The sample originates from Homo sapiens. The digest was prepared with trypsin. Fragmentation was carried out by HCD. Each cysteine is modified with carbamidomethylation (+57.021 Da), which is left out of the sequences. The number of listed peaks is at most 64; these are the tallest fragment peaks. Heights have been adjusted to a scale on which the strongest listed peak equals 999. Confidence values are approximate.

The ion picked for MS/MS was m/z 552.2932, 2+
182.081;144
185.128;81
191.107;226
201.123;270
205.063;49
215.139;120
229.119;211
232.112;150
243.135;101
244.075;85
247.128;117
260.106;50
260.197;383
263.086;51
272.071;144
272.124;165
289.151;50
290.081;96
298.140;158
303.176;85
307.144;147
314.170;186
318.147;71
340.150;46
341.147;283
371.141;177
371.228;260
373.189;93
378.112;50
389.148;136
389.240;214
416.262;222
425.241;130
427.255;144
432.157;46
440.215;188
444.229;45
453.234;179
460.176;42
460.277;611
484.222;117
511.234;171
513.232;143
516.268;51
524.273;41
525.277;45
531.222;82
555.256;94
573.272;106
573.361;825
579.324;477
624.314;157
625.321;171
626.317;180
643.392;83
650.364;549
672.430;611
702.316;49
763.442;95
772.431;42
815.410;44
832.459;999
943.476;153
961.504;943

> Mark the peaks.
260.197 y2, 389.240 y3, 460.277 y4, 573.361 y5, 672.430 y6, 832.459 y7, 961.504 y8, 272.124 b2, 432.157 b3, 531.222 b4, 371.228 y3-18, 185.128 LA internal, 215.139 EL-28 internal, 232.112 CV-28 internal, 243.135 EL internal, 260.106 CV internal, 272.071 EC-18 internal, 290.081 EC internal, 314.170 LAE internal, 371.141 ECV-18 internal, 373.189 CVL internal, 389.148 ECV internal, 427.255 LAEL internal, 444.229 CVLA internal

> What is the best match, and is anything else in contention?
[Carbamyl]-VECVLAELK
ID confidence: near certain
Runners-up: nothing close

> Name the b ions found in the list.
b2, b3 and b4.